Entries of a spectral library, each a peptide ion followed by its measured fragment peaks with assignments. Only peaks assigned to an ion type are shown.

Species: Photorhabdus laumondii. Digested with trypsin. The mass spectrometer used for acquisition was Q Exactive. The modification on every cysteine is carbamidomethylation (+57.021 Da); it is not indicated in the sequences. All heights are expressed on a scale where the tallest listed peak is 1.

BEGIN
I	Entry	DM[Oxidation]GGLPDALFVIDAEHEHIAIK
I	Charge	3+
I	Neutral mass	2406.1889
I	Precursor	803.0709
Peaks
> 199.071  0.19 (b2-CH4SO)
> 205.064  0.06 (internal M[Oxidation]G)
> 213.087  0.14 (internal PD)
> 260.197  0.10 (y2)
> 263.070  0.48 (b2)
> 284.124  0.45 (internal PDA)
> 302.080  0.07 (b3-H2O)
> 313.115  0.10 (b4-CH4SO)
> 320.091  0.15 (b3)
> 331.234  0.22 (y3)
> 349.118  0.07 (a4)
> 359.102  0.11 (b4-H2O)
> 377.113  0.74 (b4)
> 397.208  0.29 (internal LPDA)
> 426.198  0.23 (b5-CH4SO)
> 444.318  0.08 (y4)
> 462.202  0.46 (a5)
> 490.197  0.23 (b5)
> 544.277  0.28 (internal PDALF)
> 581.378  0.12 (y5)
> 643.345  0.23 (internal PDALFV)
> 710.422  0.09 (y6)
> 761.407  0.13 (y13²⁺)
> 817.949  0.07 (y14²⁺)
> 818.456  0.09 (y14²⁺ M+1)
> 847.479  0.17 (y7)
> 853.468  0.14 (y15²⁺)
> 910.983  0.07 (y16²⁺)
> 950.501  0.08 (y17-H2O²⁺)
> 959.508  1.00 (y17²⁺)
> 976.521  0.10 (y8)
> 1047.559  0.21 (y9)
> 1073.073  0.20 (y20²⁺)
> 1162.587  0.42 (y10)
> 1275.671  0.51 (y11)
> 1374.739  0.36 (y12)
> 1521.807  0.30 (y13)
> 1634.898  0.07 (y14)
END
Estimated confidence: 99%

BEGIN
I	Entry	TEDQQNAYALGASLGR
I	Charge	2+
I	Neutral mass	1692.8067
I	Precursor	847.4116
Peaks
> 136.076  0.04 (imm Y)
> 175.119  0.08 (y1)
> 203.103  0.22 (a2)
> 231.098  0.33 (b2)
> 232.141  0.19 (y2)
> 243.109  0.04 (internal QN)
> 244.093  0.16 (internal DQ)
> 257.125  0.05 (internal QQ)
> 328.115  0.04 (b3-H2O)
> 345.225  0.12 (y3)
> 346.125  0.18 (b3)
> 372.152  0.09 (internal DQQ)
> 432.257  0.31 (y4)
> 456.173  0.04 (b4-H2O)
> 474.184  0.16 (b4)
> 486.194  0.03 (internal DQQN)
> 503.294  0.16 (y5)
> 560.316  0.92 (y6)
> 584.232  0.05 (b5-H2O)
> 585.218  0.05 (b5-NH3)
> 602.241  0.14 (b5)
> 665.849  0.08 (y13-H2O²⁺)
> 673.400  0.58 (y7)
> 699.260  0.10 (b6-NH3)
> 716.284  0.05 (b6)
> 744.437  0.89 (y8)
> 769.310  0.06 (b7-H2O)
> 770.298  0.13 (b7-NH3)
> 787.322  0.14 (b7)
> 907.501  1.00 (y9)
> 933.362  0.04 (b8-NH3)
> 950.387  0.04 (b8)
> 978.538  0.51 (y10)
> 1004.402  0.04 (b9-NH3)
> 1092.581  0.73 (y11)
> 1203.616  0.10 (y12-NH3)
> 1220.640  0.35 (y12)
> 1331.673  0.04 (y13-NH3)
> 1348.696  0.05 (y13)
> 1463.726  0.12 (y14)
END
Estimated confidence: 99%

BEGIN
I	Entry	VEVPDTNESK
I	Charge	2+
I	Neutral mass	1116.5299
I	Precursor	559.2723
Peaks
> 84.045  0.02 (imm E-H2O)
> 84.081  0.03 (imm K-NH3)
> 102.055  0.05 (imm E)
> 129.103  0.05 (y1-H2O)
> 130.087  0.02 (y1-NH3)
> 147.113  0.05 (y1)
> 201.124  0.29 (a2)
> 213.087  0.02 (internal PD)
> 229.119  1.00 (b2)
> 234.145  0.03 (y2)
> 328.187  0.08 (b3)
> 395.683  0.23 (y7²⁺)
> 445.216  0.07 (y8²⁺)
> 477.232  0.01 (y4)
> 557.221  0.04 (internal PDTNE)
> 578.279  0.07 (y5)
> 693.306  0.05 (y6)
> 772.349  0.03 (y7-H2O)
> 773.330  0.03 (y7-NH3)
> 790.358  0.66 (y7)
> 889.427  0.14 (y8)
> 1018.472  0.02 (y9)
END
Estimated confidence: 99%